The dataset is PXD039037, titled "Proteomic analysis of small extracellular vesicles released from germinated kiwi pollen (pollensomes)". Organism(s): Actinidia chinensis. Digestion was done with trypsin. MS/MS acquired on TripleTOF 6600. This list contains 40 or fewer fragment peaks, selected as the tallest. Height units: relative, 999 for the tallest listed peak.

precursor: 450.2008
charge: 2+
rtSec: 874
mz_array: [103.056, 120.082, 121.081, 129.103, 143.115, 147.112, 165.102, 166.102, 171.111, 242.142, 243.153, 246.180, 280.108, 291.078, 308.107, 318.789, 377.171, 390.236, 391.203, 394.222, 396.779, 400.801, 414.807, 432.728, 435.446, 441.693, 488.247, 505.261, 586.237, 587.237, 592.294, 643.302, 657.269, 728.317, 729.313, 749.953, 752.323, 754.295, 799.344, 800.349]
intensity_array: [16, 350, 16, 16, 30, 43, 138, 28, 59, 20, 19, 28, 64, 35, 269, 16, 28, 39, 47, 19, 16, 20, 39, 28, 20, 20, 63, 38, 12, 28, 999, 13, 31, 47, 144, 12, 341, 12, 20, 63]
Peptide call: FC[Carbamidomethyl]SDGSVK
Posterior probability: 99%
Cleavages seen: 6 of 7; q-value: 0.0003; Source protein: Glutathione S-transferase (CEY00_Acc14164, A0A2R6QR07); Taxon: Actinidia chinensis; Measured neutral mass: 898.387 Da; Order not shown by the fragments: G5-S6
Assigned peaks: y1 = 147.112, y2 = 246.180, y4 = 390.236, y5 = 505.261, y6 = 592.294, y7 = 752.323, b2 = 308.107, y1-H2O = 129.103, a2 = 280.108, Imm-F = 120.082